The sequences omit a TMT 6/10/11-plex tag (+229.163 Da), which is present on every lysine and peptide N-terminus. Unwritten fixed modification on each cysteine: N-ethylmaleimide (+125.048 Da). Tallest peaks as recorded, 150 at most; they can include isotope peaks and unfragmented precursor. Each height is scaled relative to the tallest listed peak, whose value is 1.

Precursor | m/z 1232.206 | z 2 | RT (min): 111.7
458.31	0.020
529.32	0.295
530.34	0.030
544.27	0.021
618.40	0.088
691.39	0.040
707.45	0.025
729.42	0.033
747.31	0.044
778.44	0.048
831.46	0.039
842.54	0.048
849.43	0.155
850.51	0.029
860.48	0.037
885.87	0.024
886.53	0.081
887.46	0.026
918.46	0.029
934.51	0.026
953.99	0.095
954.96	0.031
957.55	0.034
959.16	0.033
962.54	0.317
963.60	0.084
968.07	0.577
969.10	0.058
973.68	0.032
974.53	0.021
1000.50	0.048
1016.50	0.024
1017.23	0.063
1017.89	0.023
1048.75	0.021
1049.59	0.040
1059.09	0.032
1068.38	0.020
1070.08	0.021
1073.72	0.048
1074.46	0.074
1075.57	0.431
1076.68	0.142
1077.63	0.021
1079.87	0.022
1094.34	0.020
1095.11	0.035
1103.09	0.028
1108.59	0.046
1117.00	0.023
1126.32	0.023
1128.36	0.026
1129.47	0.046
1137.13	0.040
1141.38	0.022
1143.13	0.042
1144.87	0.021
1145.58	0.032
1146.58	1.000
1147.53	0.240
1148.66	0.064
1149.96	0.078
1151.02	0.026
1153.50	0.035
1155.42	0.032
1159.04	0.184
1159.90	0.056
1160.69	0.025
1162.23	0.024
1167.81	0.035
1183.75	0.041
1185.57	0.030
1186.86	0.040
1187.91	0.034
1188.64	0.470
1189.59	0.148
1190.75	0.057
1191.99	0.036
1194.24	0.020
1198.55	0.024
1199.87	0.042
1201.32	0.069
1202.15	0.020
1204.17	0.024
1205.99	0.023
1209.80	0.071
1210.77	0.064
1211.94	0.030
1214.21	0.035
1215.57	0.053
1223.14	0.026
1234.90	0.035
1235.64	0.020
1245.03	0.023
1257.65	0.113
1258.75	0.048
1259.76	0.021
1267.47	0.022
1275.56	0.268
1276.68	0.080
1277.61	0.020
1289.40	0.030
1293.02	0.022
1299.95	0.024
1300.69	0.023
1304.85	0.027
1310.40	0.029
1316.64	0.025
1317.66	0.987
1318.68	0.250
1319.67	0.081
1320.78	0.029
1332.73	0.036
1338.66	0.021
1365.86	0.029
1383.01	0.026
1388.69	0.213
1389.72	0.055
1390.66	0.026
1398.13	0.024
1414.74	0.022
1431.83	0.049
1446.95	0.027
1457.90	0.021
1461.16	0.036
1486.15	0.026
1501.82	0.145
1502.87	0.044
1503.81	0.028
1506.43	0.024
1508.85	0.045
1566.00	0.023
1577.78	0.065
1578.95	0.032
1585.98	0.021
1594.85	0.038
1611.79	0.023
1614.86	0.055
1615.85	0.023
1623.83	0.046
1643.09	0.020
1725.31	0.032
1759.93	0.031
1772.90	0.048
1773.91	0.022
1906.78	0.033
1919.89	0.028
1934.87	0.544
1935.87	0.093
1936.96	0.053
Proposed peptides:
  VNTFSALLLEPYKPPSTQ: 99%
PTMs: only the fixed ones
Molecular formula: C109[13C]8H185N23[15N]2O32
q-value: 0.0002
Protein: ATPase GET3 (Get3, O54984)
Neutral mass: 2462.397 Da
Assigned peaks: 1146.58 y(8) | 1317.66 b(10) | 968.07 b(13)++ | 1188.64 b(9) | 1075.57 b(8) | 962.54 b(7) | 529.32 y(5) | 1275.56 y(9) | 1318.68 b(10) isotope | 1147.53 y(8) isotope | 1388.69 y(10) | 1159.04 b(17)++ | 849.43 b(6) | 1189.59 b(9) isotope | 1501.82 y(11) | 1076.68 b(8) isotope | 1257.65 y(9)-H2O | 963.60 b(7) isotope | 886.53 y(6) | 1276.68 y(9) isotope | 1577.78 b(12) | 1614.86 y(12) | 1389.72 y(10) isotope | 1258.75 y(9)-H2O isotope | 778.44 b(5) | 1772.90 y(14) | 1502.87 y(11) isotope | 1049.59 y(7) | 691.39 b(4) | 831.46 b(6)-H2O | 1578.95 b(12) isotope | 530.34 y(5) isotope | 850.51 b(6) isotope | 934.51 a(7) | 887.46 y(6) isotope | 1300.69 b(10)-NH3 | 1615.85 y(12) isotope | 1414.74 b(11) | 1773.91 y(14) isotope | 544.27 b(3)

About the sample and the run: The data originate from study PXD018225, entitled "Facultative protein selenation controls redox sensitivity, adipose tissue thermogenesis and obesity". The sample is from Mus musculus. The protease here was trypsin. These are CID spectra acquired on LTQ Orbitrap Velos. Fragment tolerance: 0.5 m/z.